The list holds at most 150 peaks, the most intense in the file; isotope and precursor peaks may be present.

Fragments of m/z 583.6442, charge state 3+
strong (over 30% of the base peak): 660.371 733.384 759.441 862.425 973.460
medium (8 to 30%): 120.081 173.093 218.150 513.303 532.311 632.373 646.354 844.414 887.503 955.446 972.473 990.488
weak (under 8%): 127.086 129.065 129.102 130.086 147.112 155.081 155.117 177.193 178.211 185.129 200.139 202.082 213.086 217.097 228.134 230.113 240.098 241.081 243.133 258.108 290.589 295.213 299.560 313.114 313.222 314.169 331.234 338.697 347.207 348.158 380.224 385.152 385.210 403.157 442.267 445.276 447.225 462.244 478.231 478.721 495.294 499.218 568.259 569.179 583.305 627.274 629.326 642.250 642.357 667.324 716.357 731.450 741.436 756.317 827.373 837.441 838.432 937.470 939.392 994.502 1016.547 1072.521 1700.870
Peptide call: KAIEAFVQESNSNIAK
Probability correct: 0.99
PTMs: none
Chemical formula: C76H125N21O26
Monoisotopic mass: 1747.9105 Da
Cleavages seen: 14 of 15
Protein: ATP synthase subunit d, mitochondrial (LOC113498054, A0A7E5W0A6)
Protein positions: 98-113
Taxon: Trichoplusia ni
Residues the ladder does not order: K1-A2
Fragment annotation: 147.112 is y1, 218.150 is y2, 331.234 is y3, 445.276 is y4, 532.311 is y5, 646.354 is y6, 733.384 is y7, 862.425 is y8, 990.488 is y9, 200.139 is b2, 313.222 is b3, 442.267 is b4, 513.303 is b5, 660.371 is b6, 759.441 is b7, 380.224 is b7 2+, 887.503 is b8, 1016.547 is b9, 129.102 is y1-H2O, 130.086 is y1-NH3, 629.326 is y6-NH3, 716.357 is y7-NH3, 844.414 is y8-H2O, 972.473 is y9-H2O, 973.460 is y9-NH3, 1072.521 is y10-NH3, 295.213 is b3-H2O, 495.294 is b5-H2O, 642.357 is b6-H2O, 741.436 is b7-H2O, 632.373 is a6, 731.450 is a7, 185.129 is internal AI, 202.082 is internal SN, 228.134 is internal VQ, 230.113 is internal QE-CO, 240.098 is internal QE-H2O, 243.133 is internal IE, 258.108 is internal QE, 314.169 is internal AIE, 348.158 is internal EAF, 385.210 is internal AIEA, 403.157 is internal SNSN, 447.225 is internal EAFV, 120.081 is immonium F

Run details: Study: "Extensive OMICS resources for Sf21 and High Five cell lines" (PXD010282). The study's record names Spodoptera frugiperda and Trichoplusia ni. Experimental condition: strain: High Five; material: cells; extract: tryptic peptides, high pH reversed-phase prefractionated; method: MaxQuant Andromeda peak list, HCD FTMS. Digestion of the proteins employed trypsin. Fragment peaks have been charge-reduced to 1+ wherever their charge could be determined.